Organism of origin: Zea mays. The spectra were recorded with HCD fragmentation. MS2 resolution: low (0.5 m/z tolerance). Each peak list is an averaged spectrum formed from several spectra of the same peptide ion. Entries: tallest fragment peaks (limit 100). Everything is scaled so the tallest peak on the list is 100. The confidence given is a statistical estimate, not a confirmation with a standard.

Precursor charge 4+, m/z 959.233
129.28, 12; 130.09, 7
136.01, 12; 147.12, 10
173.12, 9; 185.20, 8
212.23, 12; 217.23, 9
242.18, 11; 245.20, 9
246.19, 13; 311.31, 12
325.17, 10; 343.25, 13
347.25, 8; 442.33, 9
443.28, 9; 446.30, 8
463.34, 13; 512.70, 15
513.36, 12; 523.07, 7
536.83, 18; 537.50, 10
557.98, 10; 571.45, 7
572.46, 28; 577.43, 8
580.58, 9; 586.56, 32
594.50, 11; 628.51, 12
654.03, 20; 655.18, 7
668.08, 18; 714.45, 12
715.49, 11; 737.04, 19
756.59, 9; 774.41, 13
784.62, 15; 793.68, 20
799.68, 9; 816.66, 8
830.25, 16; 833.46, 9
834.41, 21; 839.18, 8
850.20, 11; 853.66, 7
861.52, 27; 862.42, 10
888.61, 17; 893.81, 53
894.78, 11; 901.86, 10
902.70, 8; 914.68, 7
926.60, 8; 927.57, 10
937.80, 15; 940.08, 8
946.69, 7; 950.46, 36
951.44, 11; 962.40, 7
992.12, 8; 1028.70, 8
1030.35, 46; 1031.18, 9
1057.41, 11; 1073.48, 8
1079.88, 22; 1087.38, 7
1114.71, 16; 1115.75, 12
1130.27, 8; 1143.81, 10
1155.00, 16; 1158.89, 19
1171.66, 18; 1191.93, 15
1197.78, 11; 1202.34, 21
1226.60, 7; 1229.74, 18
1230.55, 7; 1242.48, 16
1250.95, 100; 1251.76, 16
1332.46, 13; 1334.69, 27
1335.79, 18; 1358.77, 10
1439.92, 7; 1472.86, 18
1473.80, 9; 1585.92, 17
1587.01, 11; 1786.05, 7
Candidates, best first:
#1 FPQGFFHPNVYPSGTVC[+57.0215]LSILNEDSGWRPAITVK (near certain)
PTMs: carbamidomethylation on C17 | Monoisotopic mass: 3832.9036 Da | Cleavages seen: 25 of 33 | Order not fixed by the main ion series: F1-P2, G4-F5, F6-H7, P8-N9, S25-W27, P29-I31
Ion assignments: y1+ (147.12) | y2+ (246.19) | y3+ (347.25) | y6+ (628.51) | y7+ (784.62) | y10+ (1114.71) | y10++ (557.98) | y11+ (1229.74) | y12+ (1358.77) | y13+ (1472.86) | y13++ (737.04) | y14+ (1585.92) | y14++ (793.68) | y15++ (850.20) | y16+ (1786.05) | y16++ (893.81) | y17++ (950.46) | y18++ (1030.35) | y19++ (1079.88) | y20++ (1130.27) | y21++ (1158.89) | y22++ (1202.34) | y23++ (1250.95) | y23+++ (834.41) | y24++ (1332.46) | y27+++ (992.12) | y31+++ (1155.00) | b2+ (245.20) | b5+ (577.43) | b7+ (861.52) | b9++ (536.83) | b10+ (1171.66) | b10++ (586.56) | b11+ (1334.69) | b11++ (668.08) | b15++ (839.18) | y4-H2O+ (442.33) | a2+ (217.23) | a7+ (833.46) | b16++ or y24+++ (888.61) | imm Y (136.01) | b7+ M+1 (862.42) | y10+ M+1 (1115.75) | y11+ M+1 (1230.55) | b11+ M+1 (1335.79) | y13+ M+1 (1473.80) | y14+ M+1 (1587.01)